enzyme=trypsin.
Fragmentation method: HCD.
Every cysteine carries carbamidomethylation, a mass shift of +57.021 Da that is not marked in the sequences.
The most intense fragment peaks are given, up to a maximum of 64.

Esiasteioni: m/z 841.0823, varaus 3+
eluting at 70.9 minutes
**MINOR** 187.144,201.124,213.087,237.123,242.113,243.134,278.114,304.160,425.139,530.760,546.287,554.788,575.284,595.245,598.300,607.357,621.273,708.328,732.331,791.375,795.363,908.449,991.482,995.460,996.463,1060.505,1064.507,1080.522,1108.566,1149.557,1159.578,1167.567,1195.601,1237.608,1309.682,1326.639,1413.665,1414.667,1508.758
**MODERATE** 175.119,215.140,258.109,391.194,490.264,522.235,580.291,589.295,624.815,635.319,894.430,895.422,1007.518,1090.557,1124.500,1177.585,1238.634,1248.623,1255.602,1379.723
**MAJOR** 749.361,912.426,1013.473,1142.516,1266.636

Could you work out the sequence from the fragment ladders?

The 3+ precursor at m/z 841.0823 corresponds to a neutral mass of 2520.225 Da.

y ions: C-terminus first, starting mass water plus a proton (19.018):
y1 175.119: +156.101 = R
y2 304.160: +129.041 = E
y3 391.194: +87.034 = S
y4 522.235: +131.041 = M
y5 635.319: +113.084 = L/I
y6 749.361: +114.042 = N
y7 912.426: +163.065 = Y
y8 1013.473: +101.047 = T
y9 1142.516: +129.043 = E
y10 1255.602: +113.086 = L/I
y11 1326.639: +71.037 = A
y12 1413.665: +87.026 = S
From the end of the y ladder to the whole peptide (MH+): 1107.57 = a gap (residues unknown)

From a start of one proton (1.007), the b ions read from the N-terminal end:
b ion 607.357: +606.350 = a gap (residues unknown)
b ion 894.430: +287.073 = a gap (residues unknown)
b ion 1007.518: +113.088 = L/I
b ion 1108.566: +101.048 = T
b ion 1195.601: +87.035 = S
b ion 1266.636: +71.035 = A
b ion 1379.723: +113.087 = L/I
b ion 1508.758: +129.035 = E

Together the steps give <gap 606.350><gap 287.073>LTSALETYNLMSER, with each open stretch written as its mass. Any L could be I.

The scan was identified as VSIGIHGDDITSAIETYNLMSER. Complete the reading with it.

606.350 = VSIGIH (calculated 606.349)
287.073 = GDD (calculated 287.075)
Peptide mass: 2520.217 Da (calculated).

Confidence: 99%
Labelled peaks: 175.119 = y1; 187.144 = int IT-28; 201.124 = int SI; 215.140 = int IT; 243.134 = int IE; 278.114 = int YN; 304.160 = y2; 391.194 = y3; 425.139 = int HGDD; 522.235 = y4; 554.788 = b11^2+; 589.295 = b12-18^2+; 598.300 = b12^2+; 607.357 = b6; 624.815 = b13-18^2+; 635.319 = y5; 732.331 = y6-17; 749.361 = y6; 894.430 = b9; 912.426 = y7; 995.460 = y8-18; 996.463 = y8-18 iso1; 1007.518 = b10; 1013.473 = y8; 1090.557 = b11-18; 1108.566 = b11; 1124.500 = y9-18; 1142.516 = y9; 1177.585 = b12-18; 1195.601 = b12; 1238.634 = a13; 1248.623 = b13-18; 1255.602 = y10; 1266.636 = b13; 1326.639 = y11; 1379.723 = b14; 1413.665 = y12; 1414.667 = y12 iso1; 1508.758 = b15